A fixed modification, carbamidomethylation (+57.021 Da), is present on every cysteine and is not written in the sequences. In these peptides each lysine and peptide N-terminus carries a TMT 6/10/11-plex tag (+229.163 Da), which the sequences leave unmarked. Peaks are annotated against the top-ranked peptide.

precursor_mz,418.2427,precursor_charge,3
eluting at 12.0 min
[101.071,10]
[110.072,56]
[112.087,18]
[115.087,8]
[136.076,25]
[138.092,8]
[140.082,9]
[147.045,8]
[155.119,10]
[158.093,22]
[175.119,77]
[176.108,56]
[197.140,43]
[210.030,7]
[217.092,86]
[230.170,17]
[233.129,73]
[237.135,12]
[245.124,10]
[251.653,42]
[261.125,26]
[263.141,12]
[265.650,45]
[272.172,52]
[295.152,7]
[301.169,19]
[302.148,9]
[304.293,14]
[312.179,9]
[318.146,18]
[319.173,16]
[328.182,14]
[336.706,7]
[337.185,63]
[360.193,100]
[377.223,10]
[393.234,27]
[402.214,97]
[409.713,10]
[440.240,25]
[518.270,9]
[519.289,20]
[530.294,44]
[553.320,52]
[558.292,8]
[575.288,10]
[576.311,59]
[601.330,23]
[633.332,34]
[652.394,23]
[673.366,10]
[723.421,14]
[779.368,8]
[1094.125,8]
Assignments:
| m/z | ion |
|---|---|
| 175.119 | y1 |
| 312.179 | y2 |
| 440.240 | y3 |
| 553.320 | y4 |
| 652.394 | y5 |
| 723.421 | y6 |
| 393.234 | b1 |
| 530.294 | b2 |
| 265.650 | b2^2 |
| 601.330 | b3 |
| 301.169 | b3^2 |
| 158.093 | y1-NH3 |
| 295.152 | y2-NH3 |
| 101.071 | Imm-Q |
| 110.072 | Imm-H |
| 112.087 | Imm-R-NH3 |
| 136.076 | Imm-Y |
| 230.170 | cleaved tag |
Rank 1: YHAVLQHR
Posterior probability: 0.99
Modifications: only the fixed ones | Chemical formula: C54[13C]4H90N17[15N]O13 | Monoisotopic mass: 1251.7039 Da | Mass error: +1.9 ppm | Share of listed intensity explained: 34% | Cleavages seen: 7 of 7 | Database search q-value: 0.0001 | Protein match: Solute carrier family 4 member 1 adaptor protein (Slc4a1ap, A0A8I6A1K0) | Residues: 155-162 | Protein's organism: Rattus norvegicus | Order taken from the database: none

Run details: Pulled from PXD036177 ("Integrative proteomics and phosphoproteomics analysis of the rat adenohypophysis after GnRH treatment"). The biological material was derived from Rattus norvegicus. The digestion used trypsin. Note that the data were acquired on Q Exactive HF with HCD fragmentation.